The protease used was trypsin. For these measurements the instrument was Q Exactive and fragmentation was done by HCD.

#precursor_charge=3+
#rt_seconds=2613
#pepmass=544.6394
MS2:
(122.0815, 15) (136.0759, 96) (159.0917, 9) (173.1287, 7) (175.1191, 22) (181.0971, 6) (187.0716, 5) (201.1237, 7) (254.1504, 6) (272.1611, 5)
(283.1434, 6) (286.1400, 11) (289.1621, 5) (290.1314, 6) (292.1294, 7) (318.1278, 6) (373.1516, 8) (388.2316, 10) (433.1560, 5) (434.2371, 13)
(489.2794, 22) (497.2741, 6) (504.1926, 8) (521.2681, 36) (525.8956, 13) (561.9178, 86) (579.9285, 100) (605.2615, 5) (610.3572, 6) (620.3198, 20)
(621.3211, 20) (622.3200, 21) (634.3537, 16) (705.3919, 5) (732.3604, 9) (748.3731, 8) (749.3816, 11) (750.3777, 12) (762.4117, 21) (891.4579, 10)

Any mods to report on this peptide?
No reportable modification.

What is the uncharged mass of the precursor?
Taking the proton mass 1.00728 off the m/z and then multiplying by 3 gives 1630.896 Da.

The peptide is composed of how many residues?
17 amino acid residues.

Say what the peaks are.
173.1287	a2
175.1191	y1
201.1237	b2
254.1504	b3-H2O
272.1611	b3
434.2371	y4
521.2681	y5
610.3572	b7-H2O
634.3537	y6
705.3919	y7
762.4117	y8
891.4579	y9

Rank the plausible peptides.
ISALAATLEGALSSTAR
Confidence in the match: 99%

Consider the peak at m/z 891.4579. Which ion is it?
Assignment for m/z 891.4579: y9, i.e. the last 9 residues (EGALSSTAR), charge 1+.

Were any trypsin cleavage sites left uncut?
There are none.

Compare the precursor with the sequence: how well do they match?
The computed m/z is 544.6369; the error is therefore +4.5 ppm.

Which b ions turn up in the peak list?
b2 and b3.